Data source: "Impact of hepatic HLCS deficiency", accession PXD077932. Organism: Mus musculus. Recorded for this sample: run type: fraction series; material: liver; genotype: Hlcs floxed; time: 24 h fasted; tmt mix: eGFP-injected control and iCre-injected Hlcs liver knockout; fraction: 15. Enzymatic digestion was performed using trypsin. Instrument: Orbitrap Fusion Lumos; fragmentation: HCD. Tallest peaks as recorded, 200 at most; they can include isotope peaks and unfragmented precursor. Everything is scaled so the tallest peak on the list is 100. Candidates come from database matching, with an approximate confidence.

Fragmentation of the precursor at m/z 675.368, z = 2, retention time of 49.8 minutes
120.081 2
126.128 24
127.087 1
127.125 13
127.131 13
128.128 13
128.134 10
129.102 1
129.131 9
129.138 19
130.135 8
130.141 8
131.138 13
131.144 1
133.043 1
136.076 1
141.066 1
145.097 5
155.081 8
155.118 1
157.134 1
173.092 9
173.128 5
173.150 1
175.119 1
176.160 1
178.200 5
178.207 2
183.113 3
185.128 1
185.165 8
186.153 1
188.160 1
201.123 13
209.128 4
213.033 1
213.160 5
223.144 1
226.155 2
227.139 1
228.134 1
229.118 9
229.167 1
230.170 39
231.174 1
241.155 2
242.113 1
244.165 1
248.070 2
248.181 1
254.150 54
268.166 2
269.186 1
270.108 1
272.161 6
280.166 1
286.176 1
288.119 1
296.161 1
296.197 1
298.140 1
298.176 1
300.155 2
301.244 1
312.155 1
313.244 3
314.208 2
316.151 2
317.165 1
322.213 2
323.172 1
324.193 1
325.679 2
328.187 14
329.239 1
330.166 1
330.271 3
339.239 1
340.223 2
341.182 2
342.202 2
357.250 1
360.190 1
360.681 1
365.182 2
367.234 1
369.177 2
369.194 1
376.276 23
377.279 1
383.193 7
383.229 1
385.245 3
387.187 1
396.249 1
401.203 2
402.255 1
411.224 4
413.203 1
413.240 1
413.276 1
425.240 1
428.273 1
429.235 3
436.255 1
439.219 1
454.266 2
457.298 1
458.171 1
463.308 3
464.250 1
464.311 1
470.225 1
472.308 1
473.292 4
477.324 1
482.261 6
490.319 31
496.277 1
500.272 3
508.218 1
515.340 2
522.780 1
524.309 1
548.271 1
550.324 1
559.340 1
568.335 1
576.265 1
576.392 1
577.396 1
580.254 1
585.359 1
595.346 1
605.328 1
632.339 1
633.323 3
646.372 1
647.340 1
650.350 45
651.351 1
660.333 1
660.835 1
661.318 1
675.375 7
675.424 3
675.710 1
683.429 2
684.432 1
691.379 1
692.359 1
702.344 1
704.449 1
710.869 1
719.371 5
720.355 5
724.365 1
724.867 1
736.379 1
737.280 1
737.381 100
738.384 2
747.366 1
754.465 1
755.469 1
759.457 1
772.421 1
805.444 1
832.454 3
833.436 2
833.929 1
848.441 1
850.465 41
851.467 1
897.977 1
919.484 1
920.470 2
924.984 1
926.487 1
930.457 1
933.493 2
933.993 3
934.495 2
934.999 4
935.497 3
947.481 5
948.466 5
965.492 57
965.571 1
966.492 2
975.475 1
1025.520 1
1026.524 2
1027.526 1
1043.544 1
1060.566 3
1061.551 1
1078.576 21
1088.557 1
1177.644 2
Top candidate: ATVLDLSC(+57.02)NK(+229.16) [0.99]
Modified residues: carbamidomethylation on C8 and a TMT 6/10/11-plex tag on K10; Formula: C54[13C]4H101N14[15N]O19S; Monoisotopic mass: 1348.7223 Da; Matched intensity: 81%; Source protein: Leucine-rich repeat-containing protein 59 (Lrrc59, Q922Q8); Residues: 41-50; Taxon: Mus musculus; Precursor neutral mass: 1348.721 Da; Residues whose order the peaks leave open: A1-T2
Peak annotations:
mz,ion
376.276,y1
490.319,y2
650.350,y3
737.381,y4
850.465,y5
965.492,y6
1078.576,y7
1177.644,y8
173.092,b2
272.161,b3
385.245,b4
500.272,b5
472.308,y2-H2O
473.292,y2-NH3
632.339,y3-H2O
633.323,y3-NH3
719.371,y4-H2O
720.355,y4-NH3
832.454,y5-H2O
833.436,y5-NH3
947.481,y6-H2O
948.466,y6-NH3
1060.566,y7-H2O
1061.551,y7-NH3
155.081,b2-H2O
254.150,b3-H2O
367.234,b4-H2O
482.261,b5-H2O
595.346,b6-H2O
145.097,a2
244.165,a3
357.250,a4
173.128,int. TV-CO
183.113,int. TV-H2O
185.165,int. VL-CO
201.123,int. TV
213.160,int. VL
229.118,int. LD
248.070,int. SC(+57.02)
296.197,int. TVL-H2O
298.140,int. DLS-H2O
314.208,int. TVL
316.151,int. DLS
328.187,int. VLD
342.202,int. LDL
429.235,int. TVLD
133.043,Imm-C(cam)
230.170,whole tag
126.128,reporter ion
127.125,reporter ion
127.131,reporter ion
128.128,reporter ion
128.134,reporter ion
129.131,reporter ion
129.138,reporter ion
130.135,reporter ion
130.141,reporter ion
131.138,reporter ion
131.144,reporter ion
231.174,whole tag iso1
377.279,y1 iso1
651.351,y3 iso1
738.384,y4 iso1
851.467,y5 iso1
966.492,y6 iso1